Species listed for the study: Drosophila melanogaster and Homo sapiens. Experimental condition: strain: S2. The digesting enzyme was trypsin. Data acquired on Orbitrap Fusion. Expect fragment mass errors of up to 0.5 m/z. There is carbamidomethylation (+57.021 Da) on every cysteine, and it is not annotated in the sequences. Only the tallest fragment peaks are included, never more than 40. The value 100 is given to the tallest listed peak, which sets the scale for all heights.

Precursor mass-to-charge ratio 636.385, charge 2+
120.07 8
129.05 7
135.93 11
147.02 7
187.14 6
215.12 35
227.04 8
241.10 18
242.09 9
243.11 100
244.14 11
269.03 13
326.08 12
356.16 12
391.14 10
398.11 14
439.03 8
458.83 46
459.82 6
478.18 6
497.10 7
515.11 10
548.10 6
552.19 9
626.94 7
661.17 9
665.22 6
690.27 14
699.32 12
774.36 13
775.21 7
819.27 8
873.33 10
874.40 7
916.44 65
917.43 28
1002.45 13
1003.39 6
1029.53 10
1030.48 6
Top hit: IEIPEVLLFAK (confidence 0.99)
Chemical formula: C62H102N12O16; Intensity explained: 60%; Cleavages seen: 6 of 10; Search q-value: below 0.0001; Taxon: Drosophila melanogaster; Order taken from the database: I1-E2, V6-L7, L8-A10
Interpreted peaks:
120.07,Imm-F
129.05,y1-H2O
147.02,y1
215.12,a2
243.11,b2
356.16,b3
458.83,y8 2+
478.18,y4
515.11,y9 2+
690.27,y6
819.27,y7
916.44,y8
917.43,y8 13C
1029.53,y9
1030.48,y9 13C